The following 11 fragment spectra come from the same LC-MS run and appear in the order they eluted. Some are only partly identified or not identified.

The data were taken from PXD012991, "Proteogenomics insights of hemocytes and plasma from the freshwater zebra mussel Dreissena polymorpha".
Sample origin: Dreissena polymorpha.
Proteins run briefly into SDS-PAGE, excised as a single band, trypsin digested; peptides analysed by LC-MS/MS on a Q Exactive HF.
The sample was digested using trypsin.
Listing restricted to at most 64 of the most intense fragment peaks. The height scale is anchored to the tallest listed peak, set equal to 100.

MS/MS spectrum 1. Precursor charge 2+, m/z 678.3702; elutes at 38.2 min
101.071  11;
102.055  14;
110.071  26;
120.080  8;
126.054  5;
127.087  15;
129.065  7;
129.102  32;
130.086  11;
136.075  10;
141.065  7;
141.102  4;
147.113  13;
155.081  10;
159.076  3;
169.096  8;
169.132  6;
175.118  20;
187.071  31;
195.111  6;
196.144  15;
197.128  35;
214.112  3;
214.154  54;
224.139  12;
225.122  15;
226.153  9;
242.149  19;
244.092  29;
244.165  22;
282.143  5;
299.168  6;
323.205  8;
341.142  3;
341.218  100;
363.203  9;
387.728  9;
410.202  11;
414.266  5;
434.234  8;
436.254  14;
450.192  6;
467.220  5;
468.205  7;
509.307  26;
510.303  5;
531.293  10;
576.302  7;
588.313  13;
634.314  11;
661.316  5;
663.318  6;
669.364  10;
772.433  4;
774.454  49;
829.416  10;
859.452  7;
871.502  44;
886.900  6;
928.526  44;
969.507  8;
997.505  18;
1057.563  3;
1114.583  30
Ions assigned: y1 (175.12); y7 (774.45); y7^2+ (387.73); y8 (871.50); y8^2+ (436.25); y9 (928.53); y10 (1057.56); b2 (129.07); b4 (299.17); b5-H2O (410.20); b6-H2O (467.22); a2 (101.07); precursor-H2O^2+ (669.36); int(AVA) (242.15); imm(E) (102.06)
Matches:
- GAVAEGPASKKGQR | 0.65

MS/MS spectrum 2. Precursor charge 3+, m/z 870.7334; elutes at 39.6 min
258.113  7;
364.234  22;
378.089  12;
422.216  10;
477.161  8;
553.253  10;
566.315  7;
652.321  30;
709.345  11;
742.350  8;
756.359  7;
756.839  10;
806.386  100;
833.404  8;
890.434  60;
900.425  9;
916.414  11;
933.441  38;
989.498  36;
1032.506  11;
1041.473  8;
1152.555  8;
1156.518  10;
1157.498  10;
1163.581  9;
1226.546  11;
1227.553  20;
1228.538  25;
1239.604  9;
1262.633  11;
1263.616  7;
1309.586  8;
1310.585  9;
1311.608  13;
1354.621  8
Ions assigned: none
Matches: no reliable match

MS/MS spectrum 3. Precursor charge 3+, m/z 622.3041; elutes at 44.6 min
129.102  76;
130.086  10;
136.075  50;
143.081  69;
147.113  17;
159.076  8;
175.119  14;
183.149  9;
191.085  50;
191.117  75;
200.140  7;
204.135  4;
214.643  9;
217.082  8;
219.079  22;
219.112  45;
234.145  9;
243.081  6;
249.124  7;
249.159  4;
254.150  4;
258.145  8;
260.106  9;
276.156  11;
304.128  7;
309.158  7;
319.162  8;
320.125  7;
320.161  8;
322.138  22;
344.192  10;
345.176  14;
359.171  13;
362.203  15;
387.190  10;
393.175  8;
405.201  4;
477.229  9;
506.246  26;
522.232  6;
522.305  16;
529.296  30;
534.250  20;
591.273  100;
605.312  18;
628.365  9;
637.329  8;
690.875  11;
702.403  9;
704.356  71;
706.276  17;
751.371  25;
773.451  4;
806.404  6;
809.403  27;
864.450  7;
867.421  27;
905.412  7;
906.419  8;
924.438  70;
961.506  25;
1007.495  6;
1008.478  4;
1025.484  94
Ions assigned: none
Matches: unknown

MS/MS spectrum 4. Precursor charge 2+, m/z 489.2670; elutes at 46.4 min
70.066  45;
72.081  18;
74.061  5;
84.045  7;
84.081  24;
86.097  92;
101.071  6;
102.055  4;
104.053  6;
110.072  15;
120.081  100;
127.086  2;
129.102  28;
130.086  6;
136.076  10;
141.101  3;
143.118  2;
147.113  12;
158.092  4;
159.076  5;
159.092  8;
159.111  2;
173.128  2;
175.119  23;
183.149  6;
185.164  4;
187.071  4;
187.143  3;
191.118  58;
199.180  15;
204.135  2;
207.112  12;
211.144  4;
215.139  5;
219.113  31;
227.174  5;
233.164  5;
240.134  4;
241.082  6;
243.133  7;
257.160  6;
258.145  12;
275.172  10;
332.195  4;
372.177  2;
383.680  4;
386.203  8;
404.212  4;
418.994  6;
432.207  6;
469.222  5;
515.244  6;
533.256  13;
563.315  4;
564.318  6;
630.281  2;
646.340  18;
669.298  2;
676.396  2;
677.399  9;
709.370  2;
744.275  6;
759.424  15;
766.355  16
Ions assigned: y1 (147.11); y2 (204.14); y3 (332.20); b4 (533.26); b5 (646.34); y1-H2O (129.10); y1-NH3 (130.09); b4-H2O (515.24); imm(Q-NH3) (84.05); imm(K-NH3) (84.08); imm(L/I) (86.10); imm(Q) (101.07); imm(M) (104.05)
Matches:
- KMIC(cam)LQGK | 0.35

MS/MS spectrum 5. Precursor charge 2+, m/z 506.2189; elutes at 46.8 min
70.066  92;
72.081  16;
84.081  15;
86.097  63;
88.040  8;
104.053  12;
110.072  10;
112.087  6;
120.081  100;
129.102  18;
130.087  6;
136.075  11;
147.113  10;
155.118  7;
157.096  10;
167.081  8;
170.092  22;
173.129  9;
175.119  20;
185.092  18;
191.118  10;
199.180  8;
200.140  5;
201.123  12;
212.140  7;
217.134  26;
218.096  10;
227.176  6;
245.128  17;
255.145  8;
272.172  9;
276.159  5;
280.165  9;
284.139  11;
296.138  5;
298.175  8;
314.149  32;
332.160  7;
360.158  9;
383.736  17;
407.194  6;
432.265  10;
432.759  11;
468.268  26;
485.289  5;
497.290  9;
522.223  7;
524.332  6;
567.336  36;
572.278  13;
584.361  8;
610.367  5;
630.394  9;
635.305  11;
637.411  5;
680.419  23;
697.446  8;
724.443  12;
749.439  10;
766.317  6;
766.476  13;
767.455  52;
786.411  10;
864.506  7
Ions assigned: y1 (147.11); y2 (276.16); y3 (407.19); y4 (522.22); y5 (635.31); y1-H2O (129.10); y1-NH3 (130.09); a2 (218.10); imm(K-NH3) (84.08); imm(L/I) (86.10); imm(D) (88.04); imm(M) (104.05)
Matches:
- NMMIDMEK | 0.85
Modifications: none
Formula: C40H70N10O14S3
Bonds covered: 5 of 7
From protein: Uncharacterized protein (DPMN_114026, A0A9D4KJ51)
Species: Dreissena polymorpha

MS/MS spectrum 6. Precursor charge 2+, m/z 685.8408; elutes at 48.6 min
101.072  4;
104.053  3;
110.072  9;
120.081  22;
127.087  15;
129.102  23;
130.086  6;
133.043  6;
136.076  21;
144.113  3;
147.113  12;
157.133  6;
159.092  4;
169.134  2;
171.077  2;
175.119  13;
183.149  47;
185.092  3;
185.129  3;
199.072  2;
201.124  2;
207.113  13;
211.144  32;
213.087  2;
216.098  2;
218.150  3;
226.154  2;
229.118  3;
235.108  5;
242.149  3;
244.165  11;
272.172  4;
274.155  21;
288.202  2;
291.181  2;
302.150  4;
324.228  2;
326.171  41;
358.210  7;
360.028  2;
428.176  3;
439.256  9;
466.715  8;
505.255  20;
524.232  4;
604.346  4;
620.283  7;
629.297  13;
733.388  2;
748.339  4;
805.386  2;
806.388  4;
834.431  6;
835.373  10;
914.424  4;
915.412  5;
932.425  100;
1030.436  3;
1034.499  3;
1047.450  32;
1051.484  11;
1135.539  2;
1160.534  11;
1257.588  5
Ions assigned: none
Matches: unknown

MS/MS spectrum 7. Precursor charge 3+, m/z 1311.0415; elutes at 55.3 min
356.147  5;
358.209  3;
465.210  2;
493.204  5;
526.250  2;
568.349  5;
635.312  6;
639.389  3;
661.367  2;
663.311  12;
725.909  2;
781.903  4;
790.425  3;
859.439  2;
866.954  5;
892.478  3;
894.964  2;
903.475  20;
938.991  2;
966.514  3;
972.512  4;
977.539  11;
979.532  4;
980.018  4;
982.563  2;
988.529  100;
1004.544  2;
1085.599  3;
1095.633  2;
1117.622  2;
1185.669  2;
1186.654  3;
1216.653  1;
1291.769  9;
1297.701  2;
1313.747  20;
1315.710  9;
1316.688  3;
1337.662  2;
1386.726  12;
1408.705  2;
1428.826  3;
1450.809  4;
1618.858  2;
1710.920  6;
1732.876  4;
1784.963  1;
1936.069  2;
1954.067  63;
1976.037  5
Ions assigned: none
Matches: no reliable match

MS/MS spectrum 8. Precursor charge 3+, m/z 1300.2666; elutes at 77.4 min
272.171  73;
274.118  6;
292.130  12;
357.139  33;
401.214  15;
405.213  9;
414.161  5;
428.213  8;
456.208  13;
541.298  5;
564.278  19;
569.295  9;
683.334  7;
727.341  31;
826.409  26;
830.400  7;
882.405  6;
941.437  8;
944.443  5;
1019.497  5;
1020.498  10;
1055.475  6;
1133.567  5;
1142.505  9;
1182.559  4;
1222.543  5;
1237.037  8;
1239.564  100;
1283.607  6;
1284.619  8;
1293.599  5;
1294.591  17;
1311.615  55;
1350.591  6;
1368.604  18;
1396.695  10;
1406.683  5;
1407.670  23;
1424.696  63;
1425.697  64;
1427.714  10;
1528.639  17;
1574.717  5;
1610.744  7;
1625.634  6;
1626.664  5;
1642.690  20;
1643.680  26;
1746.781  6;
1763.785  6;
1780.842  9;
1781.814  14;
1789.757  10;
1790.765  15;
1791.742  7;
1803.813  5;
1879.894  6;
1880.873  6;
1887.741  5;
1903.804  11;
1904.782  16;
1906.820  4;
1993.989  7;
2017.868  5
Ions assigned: none
Matches: unassigned

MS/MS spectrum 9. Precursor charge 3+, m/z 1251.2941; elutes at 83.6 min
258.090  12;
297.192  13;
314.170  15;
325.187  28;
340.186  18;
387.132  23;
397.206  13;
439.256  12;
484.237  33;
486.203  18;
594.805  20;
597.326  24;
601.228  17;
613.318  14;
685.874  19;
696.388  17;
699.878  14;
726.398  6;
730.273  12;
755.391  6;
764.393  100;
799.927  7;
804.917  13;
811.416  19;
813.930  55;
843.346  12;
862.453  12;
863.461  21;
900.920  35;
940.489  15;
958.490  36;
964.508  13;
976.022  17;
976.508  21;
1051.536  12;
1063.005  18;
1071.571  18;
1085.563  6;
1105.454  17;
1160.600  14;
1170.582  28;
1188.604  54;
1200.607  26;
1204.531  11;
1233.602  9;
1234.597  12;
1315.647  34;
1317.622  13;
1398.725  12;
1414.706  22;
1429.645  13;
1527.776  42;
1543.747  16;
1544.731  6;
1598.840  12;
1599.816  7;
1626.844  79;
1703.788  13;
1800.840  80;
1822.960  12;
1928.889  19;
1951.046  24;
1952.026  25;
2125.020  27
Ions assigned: none
Matches: no confident match

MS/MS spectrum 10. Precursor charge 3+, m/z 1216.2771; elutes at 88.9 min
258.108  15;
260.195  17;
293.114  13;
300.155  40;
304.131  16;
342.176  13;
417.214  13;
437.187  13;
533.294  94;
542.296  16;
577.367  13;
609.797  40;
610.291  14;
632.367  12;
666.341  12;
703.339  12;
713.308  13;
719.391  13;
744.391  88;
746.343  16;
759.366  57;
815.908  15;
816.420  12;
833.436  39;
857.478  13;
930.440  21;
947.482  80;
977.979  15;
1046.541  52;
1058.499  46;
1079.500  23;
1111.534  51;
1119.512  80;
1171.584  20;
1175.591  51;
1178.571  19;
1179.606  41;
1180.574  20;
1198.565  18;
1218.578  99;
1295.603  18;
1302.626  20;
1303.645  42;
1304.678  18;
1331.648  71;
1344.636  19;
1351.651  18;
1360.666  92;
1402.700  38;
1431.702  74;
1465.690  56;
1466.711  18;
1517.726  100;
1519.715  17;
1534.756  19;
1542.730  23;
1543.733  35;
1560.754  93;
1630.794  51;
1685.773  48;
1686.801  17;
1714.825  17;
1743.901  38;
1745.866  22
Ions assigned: none
Matches: no reliable match
Part of the spectrum fits: SLDPEGFGYYMIQDC(cam)IFTFK, charge 2, m/z 1216.05; its peaks: y4 (542.30); y7 (930.44); y8 (1058.50); y9 (1171.58); y10 (1302.63); y11 (1465.69); y13 (1685.77)

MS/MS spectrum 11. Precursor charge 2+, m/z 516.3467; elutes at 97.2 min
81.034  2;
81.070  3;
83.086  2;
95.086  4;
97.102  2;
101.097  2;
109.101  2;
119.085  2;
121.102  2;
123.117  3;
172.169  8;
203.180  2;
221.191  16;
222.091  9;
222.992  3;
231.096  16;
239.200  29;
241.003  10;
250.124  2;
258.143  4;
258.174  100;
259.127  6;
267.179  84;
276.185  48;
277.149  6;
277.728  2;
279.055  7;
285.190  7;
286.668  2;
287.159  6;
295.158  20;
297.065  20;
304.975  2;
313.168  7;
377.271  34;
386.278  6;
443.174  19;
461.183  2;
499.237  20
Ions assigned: none
Matches: no reliable match